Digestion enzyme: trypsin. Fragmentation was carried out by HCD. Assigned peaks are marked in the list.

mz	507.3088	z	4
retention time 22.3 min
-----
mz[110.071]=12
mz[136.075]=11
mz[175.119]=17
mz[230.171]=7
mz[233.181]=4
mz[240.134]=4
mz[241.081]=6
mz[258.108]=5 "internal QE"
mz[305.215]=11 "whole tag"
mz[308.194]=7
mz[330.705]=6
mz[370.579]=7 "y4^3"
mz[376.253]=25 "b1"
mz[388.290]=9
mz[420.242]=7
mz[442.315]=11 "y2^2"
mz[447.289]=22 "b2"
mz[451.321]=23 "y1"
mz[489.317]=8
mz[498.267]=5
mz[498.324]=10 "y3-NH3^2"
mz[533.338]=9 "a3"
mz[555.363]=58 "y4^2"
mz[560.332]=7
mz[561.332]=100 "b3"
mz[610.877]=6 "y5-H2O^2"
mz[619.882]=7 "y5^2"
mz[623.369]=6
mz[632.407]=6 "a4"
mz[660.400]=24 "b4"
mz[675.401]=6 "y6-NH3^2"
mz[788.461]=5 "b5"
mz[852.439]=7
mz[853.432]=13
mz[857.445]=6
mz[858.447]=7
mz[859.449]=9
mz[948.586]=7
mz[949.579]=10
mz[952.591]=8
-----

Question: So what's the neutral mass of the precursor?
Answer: Neutral mass = 4 × (m/z − 1.00728) = 2025.206 Da.

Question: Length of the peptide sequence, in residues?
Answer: Its length is 10 residues.

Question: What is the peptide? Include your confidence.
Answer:
#1 [TMTpro]-AANVQEPEK[TMTpro]K[TMTpro] (prob. 0.99)